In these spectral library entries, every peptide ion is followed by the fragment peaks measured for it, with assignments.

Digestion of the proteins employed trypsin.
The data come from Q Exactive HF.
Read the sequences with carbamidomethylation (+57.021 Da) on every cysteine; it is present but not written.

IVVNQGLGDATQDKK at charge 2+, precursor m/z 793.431
[213.160,999] b2
[185.165,748] a2
[1032.531,596] y10
[862.426,528] y8
[129.102,390] y1-18
[1274.636,297] y12
[275.208,273] y2
[687.856,258] y13(2+) iso1
[687.355,237] y13(2+)
[637.818,223] y12(2+)
[1373.707,210] y13
[784.868,183]
[147.113,175] y1
[175.119,167]
[690.379,148] y6
[243.109,146] int(NQ)
[1143.568,137] y11-17
[975.515,131] y9
[342.177,130] int(VNQ)
[435.189,122]
[1257.613,119] y12-17
[1148.553,118]
[312.227,73] b3
[300.131,72] int(NQG)
[1160.588,72] y11
[679.343,71]
[390.235,67] y3
[629.807,66]
[426.272,66] b4
[620.302,66]
[1295.628,63]
[120.081,62]
[132.077,61]
[264.134,57]
[572.789,56]
[1357.672,54]
[962.484,53]
[247.108,52]
[299.171,51] int(QGL)
[736.885,50] y14(2+)
Reliability: high, 99%

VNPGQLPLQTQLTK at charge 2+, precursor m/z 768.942
[928.546,999] y8
[283.140,919] int(PGQ)
[136.076,847]
[129.102,492] y1-18
[120.081,434]
[662.384,377] y12(2+)
[147.113,268] y1
[175.119,267]
[396.223,262] int(PGQL)
[199.180,238]
[948.444,234]
[213.160,230]
[1041.629,211] y9
[185.165,203]
[368.229,201]
[227.175,164]
[110.072,150]
[169.097,141]
[1324.768,134] y12 iso1
[248.160,123] y2
[235.075,111]
[242.150,110]
[1323.762,104] y12
[255.145,99]
[277.154,89]
[1113.542,86]
[590.349,74] y5
[609.334,72] b6
[1226.701,69] y11
[568.308,67] int(PLQTQ)
[326.244,66]
[339.203,63] int(QLP)
[681.393,61] int(PLQTQL)
[831.492,54] y7
[379.197,38]
[334.141,38]
[361.244,38] y3
[653.870,36] y12-17(2+)
[346.176,36]
[911.438,35]
Reliability: high, 99%

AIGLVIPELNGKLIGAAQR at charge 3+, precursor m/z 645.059
[683.893,999] y13(2+)
[157.133,657] a2
[136.076,465]
[1366.780,419] y13
[270.181,409] int(GLV)
[242.150,400] b3
[185.128,295] b2
[740.436,269] y14(2+)
[502.273,208] y5
[1027.598,198] y10
[728.440,186] y7
[227.102,184] int(PE)
[327.239,146] a4
[175.119,144] y1
[143.118,138] int(IG-28)
[171.113,136] int(IG)
[341.218,136]
[615.357,132] y6
[235.144,130]
[355.234,123] b4
[233.165,117]
[913.559,113] y9
[340.186,112] int(IPE)
[700.361,109]
[201.123,98]
[570.846,97] y11(2+)
[900.479,91]
[249.159,88]
[147.113,87]
[675.380,86] y13-17(2+)
[213.159,85] int(LV)
[789.969,81] y15(2+)
[875.024,79] y17(2+)
[283.143,74]
[454.302,72] b5
[225.160,69]
[261.159,69]
[277.155,68]
[199.107,65] int(PE-28)
[383.264,63] int(IGLV)
Reliability: high, 99%

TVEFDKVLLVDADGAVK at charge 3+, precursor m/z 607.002
[173.128,999] a2
[129.102,402] y1-18
[201.123,341] b2
[675.329,237] y7
[136.076,228]
[774.397,214] y8
[199.180,205] int(LL-28)
[1000.563,182] y10
[147.113,160] y1
[374.240,151] y4
[227.175,150] int(LL)
[421.224,137]
[887.484,137] y9
[215.139,124]
[560.304,122] y6
[244.129,117] int(DK)
[688.413,111]
[187.144,106]
[226.118,99]
[185.165,95] int(VL-28)
[841.438,92]
[601.295,84]
[787.481,78]
[819.424,75] b7
[249.123,69]
[1100.644,67]
[744.386,65]
[213.159,65] int(VL)
[1099.630,63] y11
[183.149,63]
[313.186,57]
[802.478,56]
[989.509,56]
[430.156,55]
[809.939,55] y15(2+)
[732.391,53]
[801.425,52]
[442.276,50]
[489.267,49] y5
[901.555,49]
Reliability: high, 99%

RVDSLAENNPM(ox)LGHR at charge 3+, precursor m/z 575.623
[129.102,999]
[363.689,754] y6(2+)
[726.369,542] y6
[642.357,487] b6
[147.113,449]
[519.312,417]
[175.119,414] y1
[136.076,402]
[482.283,386] y4
[662.372,380] y6-64
[571.319,352] b5
[999.486,350] b9
[331.690,332] y6-64(2+)
[885.443,328] b8
[804.411,324]
[771.397,317] b7
[120.081,284] b2-17(2+)
[348.166,254]
[369.199,245] y3
[171.149,235]
[953.425,222]
[565.321,199] y5-64
[458.236,186] b4
[569.947,174] parent-17(3+)
[629.318,167] y5
[157.133,160]
[245.095,144] int(PM(ox))
[982.459,138] b9-17
[581.777,133]
[500.246,130] b9(2+)
[215.139,128]
[902.472,120]
[679.346,109]
[143.118,74]
[818.436,71]
[243.134,71]
[965.428,71]
[201.123,67] int(SL)
[403.685,67]
[491.732,66] b9-17(2+)
Reliability: high, 99%

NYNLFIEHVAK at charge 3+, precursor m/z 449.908
[120.081,999] imm F
[136.076,930] imm Y
[129.102,559] y1-18
[200.139,376] y2-18
[147.113,354] y1
[110.072,324] imm H
[250.118,306] a2
[175.119,213]
[233.165,197]
[185.165,169]
[215.139,167] int(IE-28)
[143.118,144]
[843.470,142] y7
[583.320,140] y5
[696.403,138] y6
[278.113,131] b2
[107.049,130]
[102.055,130] imm E
[159.091,107]
[173.128,105]
[199.180,104]
[457.288,104]
[348.705,100] y6(2+)
[197.128,100]
[228.134,93] int(NL)
[243.134,90] int(IE)
[249.160,89]
[454.277,81] y4
[218.150,73] y2
[261.086,72] b2-17
[237.135,58] int(HV)
[317.219,55] y3
[637.328,54]
[380.190,54] int(IEH)
[853.457,53]
[366.176,50] int(EHV)
[288.203,49]
[626.330,43]
[479.262,41] int(IEHV)
[422.239,40] y7(2+)
Reliability: high, 99%